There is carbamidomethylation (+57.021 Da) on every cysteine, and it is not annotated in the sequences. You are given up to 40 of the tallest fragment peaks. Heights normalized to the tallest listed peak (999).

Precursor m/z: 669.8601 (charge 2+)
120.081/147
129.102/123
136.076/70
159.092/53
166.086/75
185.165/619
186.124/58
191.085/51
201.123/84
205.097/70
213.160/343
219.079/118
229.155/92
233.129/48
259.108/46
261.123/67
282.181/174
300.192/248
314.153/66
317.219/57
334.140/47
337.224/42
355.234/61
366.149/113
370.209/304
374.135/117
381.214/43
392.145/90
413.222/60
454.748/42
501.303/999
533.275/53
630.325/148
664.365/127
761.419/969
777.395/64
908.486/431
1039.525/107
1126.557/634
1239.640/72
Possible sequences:
1. VLSMFPYPSGKL (99%)
PTMs: none
Formula: C64H99N13O16S
Theoretical neutral mass: 1337.7053 Da
Intensity explained: 86%
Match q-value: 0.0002
Source protein: Leucine--tRNA ligase, mitochondrial (LARS2, Q15031)
Location: 86-97
Taxon: Homo sapiens
Fragment annotation: 501.303 = y5 | 761.419 = y7 | 1126.557 = y10 | 185.165 = a2 | 908.486 = y8 | 213.160 = b2 | 370.209 = int PSGK | 300.192 = b3 | 282.181 = b3-H2O | 630.325 = int PYPSGK | 120.081 = immonium F | 664.365 = y6 | 219.079 = int SM | 366.149 = int SMF | 1039.525 = y9 | 201.123 = int LS | 1239.640 = y11 | 136.076 = immonium Y | 261.123 = int PY | 413.222 = b4-H2O | 186.124 = int GK | 317.219 = y3 | 191.085 = int SM-CO | 233.129 = int PY-CO | 381.214 = y7(2+) | 454.748 = y8(2+)

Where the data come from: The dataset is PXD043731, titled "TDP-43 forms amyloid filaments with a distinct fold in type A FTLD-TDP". The sample comes from Homo sapiens. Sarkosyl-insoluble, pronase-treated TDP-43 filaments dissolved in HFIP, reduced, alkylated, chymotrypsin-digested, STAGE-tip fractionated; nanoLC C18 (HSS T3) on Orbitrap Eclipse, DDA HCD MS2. For digestion, chymotrypsin was used. Mass spectrometer: Orbitrap Eclipse. Fragmentation method: HCD.